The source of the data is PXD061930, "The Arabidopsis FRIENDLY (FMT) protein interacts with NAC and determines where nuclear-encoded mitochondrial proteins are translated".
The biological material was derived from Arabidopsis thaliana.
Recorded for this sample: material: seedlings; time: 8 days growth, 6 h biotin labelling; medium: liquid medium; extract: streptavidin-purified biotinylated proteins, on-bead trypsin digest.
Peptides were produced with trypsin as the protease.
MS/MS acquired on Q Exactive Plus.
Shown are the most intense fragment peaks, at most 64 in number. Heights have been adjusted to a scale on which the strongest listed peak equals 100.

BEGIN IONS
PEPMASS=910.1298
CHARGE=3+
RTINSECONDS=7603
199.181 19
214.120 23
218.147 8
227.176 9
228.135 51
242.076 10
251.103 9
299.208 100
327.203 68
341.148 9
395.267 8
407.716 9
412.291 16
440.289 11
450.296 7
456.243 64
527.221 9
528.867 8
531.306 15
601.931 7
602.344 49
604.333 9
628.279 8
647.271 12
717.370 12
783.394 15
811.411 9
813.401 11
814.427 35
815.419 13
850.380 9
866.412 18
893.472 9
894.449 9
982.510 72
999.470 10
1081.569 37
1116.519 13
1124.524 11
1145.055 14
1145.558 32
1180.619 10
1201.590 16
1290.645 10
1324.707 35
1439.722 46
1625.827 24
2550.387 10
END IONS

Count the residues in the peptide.
26 amino acid residues.

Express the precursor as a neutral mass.
In daltons, 2727.368, from (m/z − 1.00728) × 3.

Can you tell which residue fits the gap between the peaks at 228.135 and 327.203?
Delta = 99.068; match: valine (V) (residue mass 99.068).

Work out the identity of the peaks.
214.120: internal-GGV
228.135: b3
299.208: a4
327.203: b4
407.716: y7(2+)
412.291: a5
440.289: b5
456.243: y8(2+)
531.306: y4
602.344: y5
717.370: y6
813.401: y15(2+)
814.427: y7
893.472: y8-H2O
894.449: y8-NH3
982.510: y9
1081.569: y10
1145.055: y21(2+)
1145.558: y21(2+) M+1
1201.590: y22(2+)
1324.707: y13
1439.722: y14
1625.827: y15

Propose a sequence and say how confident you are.
IGGVIGYDNTLWN[Deamidated]GSVVAPPDAPMRK
Estimated probability: 99%

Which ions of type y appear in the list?
y4, y5, y6, y7, y8, y9, y10, y13, y14, y15, y21 and y22.

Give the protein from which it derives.
Caffeoyl-CoA O-methyltransferase 1 (CCOAOMT1, O49499), residues 194 to 219.